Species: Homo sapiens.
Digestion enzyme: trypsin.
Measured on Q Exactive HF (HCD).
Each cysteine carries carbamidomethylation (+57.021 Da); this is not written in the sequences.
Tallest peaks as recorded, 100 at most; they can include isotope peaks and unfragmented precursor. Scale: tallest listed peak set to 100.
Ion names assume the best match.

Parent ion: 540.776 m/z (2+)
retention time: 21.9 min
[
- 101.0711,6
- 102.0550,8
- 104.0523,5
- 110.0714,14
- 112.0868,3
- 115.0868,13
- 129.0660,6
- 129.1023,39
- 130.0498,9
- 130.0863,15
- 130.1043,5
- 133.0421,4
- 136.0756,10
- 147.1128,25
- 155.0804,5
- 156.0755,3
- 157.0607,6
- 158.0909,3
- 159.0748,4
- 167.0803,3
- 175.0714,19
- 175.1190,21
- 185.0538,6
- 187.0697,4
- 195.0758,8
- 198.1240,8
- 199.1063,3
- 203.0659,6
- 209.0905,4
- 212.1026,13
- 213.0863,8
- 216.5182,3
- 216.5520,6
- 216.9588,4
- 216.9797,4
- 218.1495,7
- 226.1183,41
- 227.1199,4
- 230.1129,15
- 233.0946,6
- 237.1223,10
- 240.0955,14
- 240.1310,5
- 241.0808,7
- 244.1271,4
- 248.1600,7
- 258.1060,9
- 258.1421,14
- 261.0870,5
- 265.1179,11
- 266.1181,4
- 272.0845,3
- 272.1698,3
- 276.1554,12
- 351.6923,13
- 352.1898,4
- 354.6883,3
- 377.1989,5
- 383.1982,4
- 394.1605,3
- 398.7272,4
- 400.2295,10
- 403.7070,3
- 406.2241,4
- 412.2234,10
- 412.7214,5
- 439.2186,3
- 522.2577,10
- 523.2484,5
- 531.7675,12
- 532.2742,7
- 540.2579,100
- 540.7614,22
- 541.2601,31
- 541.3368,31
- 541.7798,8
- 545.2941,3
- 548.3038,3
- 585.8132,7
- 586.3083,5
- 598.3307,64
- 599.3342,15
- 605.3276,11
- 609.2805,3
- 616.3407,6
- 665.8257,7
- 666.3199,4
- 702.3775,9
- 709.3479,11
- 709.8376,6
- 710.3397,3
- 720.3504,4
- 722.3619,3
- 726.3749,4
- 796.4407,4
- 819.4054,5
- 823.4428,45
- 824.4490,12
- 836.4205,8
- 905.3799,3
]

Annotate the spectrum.
m/z 175.1190: y1
m/z 400.2295: y4
m/z 598.3307: y6
m/z 823.4428: y8
m/z 412.2234: y8^2
m/z 258.1060: b2
m/z 158.0909: y1-NH3
m/z 383.1982: y4-NH3
m/z 354.6883: y7-H2O^2
m/z 403.7070: y8-NH3^2
m/z 240.0955: b2-H2O
m/z 241.0808: b2-NH3
m/z 101.0711: a1
m/z 230.1129: a2
m/z 531.7675: precursor-H2O^2
m/z 226.1183: int(PGA)
m/z 102.0550: immonium E
m/z 112.0868: immonium R-NH3
m/z 227.1199: int(PGA) isotope
m/z 412.7214: y8^2 isotope
m/z 532.2742: precursor-H2O^2 isotope
m/z 599.3342: y6 isotope
m/z 824.4490: y8 isotope

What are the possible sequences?
QEPQPTPGAR
Assignment confidence: high